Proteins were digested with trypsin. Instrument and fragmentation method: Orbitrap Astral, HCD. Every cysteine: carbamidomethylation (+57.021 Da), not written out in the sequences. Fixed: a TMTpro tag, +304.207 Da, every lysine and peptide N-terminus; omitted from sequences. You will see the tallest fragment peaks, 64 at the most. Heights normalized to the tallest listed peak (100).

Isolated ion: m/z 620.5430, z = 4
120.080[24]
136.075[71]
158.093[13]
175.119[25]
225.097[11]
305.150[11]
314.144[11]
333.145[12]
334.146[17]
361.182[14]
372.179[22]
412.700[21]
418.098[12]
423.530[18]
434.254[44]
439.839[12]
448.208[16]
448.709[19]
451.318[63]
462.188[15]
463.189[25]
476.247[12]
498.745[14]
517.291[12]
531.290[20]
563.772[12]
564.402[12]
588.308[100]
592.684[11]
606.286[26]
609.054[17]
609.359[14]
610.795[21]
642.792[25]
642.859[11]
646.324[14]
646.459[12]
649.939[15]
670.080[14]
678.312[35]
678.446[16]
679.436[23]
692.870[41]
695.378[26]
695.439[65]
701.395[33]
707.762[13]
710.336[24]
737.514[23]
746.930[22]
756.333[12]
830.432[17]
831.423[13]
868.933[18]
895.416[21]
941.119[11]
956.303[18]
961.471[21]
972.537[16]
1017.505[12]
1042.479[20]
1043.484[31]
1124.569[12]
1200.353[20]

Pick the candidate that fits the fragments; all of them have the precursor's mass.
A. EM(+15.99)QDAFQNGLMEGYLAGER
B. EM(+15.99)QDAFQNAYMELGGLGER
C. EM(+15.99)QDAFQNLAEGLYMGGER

Answer B: EM(+15.99)QDAFQNAYMELGGLGER. Matched fragment ions of the b and y series: 5 for A, 10 for B and 5 for C.

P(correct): 99%
Marked peaks:
  120.080 imm(F)
  136.075 imm(Y)
  158.093 y1-NH3
  175.119 y1
  314.144 QNA internal
  361.182 y3
  434.254 b1
  517.291 b2-CH4SO
  531.290 y5
  588.308 y6
  701.395 y7
  710.336 y13-H2O²⁺
  830.432 y8
  895.416 b5
  961.471 y9
  1042.479 b6